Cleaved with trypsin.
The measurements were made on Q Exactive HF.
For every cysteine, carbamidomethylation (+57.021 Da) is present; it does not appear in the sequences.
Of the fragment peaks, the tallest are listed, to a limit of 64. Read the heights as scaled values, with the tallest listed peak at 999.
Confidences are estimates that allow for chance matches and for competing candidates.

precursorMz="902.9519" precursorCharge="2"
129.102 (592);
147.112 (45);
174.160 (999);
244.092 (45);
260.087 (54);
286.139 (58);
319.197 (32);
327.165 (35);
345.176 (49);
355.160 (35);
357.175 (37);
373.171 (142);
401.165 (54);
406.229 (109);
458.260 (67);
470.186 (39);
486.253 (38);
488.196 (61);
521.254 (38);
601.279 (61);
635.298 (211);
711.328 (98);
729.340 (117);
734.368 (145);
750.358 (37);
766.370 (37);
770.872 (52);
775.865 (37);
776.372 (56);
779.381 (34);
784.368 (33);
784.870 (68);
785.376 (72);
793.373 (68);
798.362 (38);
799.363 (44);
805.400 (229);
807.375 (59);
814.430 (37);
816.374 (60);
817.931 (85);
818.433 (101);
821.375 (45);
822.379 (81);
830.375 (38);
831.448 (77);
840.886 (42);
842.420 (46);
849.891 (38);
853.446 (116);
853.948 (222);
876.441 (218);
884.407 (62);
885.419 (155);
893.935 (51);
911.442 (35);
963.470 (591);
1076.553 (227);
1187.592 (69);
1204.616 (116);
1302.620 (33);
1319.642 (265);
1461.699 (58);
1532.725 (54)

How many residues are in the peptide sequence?
18 residues in total.

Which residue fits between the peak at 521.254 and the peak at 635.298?
Here the gap is 114.044, a match for asparagine (N) with its residue mass of 114.043.

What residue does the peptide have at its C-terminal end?
Lysine, K.

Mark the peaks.
y1 +K 147.112; y3 +AT 319.197; y4 +S 406.229; y5 +D 521.254; y6 +N 635.298; y7 +V 734.368; y8 +A 805.400; y9 +A 876.441; y10 +S 963.470; y11 +L 1076.553; y12 +Q 1204.616; y13 +D 1319.642; b4 373.171; b5 +L 486.253; b6 +D 601.279; b7 +Q 729.340; b8 +L 842.420; y1-H2O 129.102; y12-NH3 1187.592; y13-NH3 1302.620; b4-H2O 355.160; b7-H2O 711.328; b9-H2O 911.442; a4 345.176; a5 458.260; a8 814.430; p-H2O²⁺ 893.935; int. DQ 244.092; int. SDG 260.087; int. DGL 286.139; int. LDQ 357.175; int. DGLD 401.165

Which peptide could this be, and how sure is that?
ISDGLDQLSAAVNDSATK
Assignment confidence: near certain, 99%

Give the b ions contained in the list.
b4, b5, b6, b7 and b8.